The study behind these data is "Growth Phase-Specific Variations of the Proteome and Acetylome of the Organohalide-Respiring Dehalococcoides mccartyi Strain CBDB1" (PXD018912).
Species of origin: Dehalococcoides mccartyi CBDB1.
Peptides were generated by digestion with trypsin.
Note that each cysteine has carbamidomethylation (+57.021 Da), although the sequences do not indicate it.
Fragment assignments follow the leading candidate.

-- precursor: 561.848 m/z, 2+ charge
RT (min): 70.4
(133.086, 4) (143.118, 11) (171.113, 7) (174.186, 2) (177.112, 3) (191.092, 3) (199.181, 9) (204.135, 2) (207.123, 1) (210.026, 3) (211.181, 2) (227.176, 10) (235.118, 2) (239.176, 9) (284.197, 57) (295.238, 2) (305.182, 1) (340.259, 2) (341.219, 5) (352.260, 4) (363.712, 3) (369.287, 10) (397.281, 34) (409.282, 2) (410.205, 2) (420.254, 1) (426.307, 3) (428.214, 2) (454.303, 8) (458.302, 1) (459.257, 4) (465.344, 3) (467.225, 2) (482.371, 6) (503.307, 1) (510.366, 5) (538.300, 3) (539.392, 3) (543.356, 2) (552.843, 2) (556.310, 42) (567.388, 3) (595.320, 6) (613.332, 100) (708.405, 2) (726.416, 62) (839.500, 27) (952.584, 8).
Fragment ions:
143.118 → a_2+
171.113 → b_2+
199.181 → internal IL-CO
204.135 → y_2+
227.176 → internal IL
284.197 → b_3+
305.182 → y_3+
340.259 → internal ILL
363.712 → y_8++
369.287 → a_4+
397.281 → b_4+
410.205 → internal PPGTG
420.254 → y_9++
459.257 → y_5+
482.371 → a_5+
510.366 → b_5+
538.300 → y_6-H2O+
539.392 → a_6+
552.843 → precursor-H2O++
556.310 → y_6+
567.388 → b_6+
595.320 → y_7-H2O+
613.332 → y_7+
708.405 → y_8-H2O+
726.416 → y_8+
839.500 → y_9+
952.584 → y_10+
Proposed sequence: GILLIGPPGTGK
Probability: 0.99
Modifications: none | Molecular formula: C52H91N13O14 | Calculated monoisotopic mass: 1121.6808 Da | Matched intensity: 87% | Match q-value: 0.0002 | Source protein: ATP-dependent zinc metalloprotease FtsH (ftsH, A0A916KLW3) | Position in protein: 194-205 | Measured neutral mass: 1121.681 Da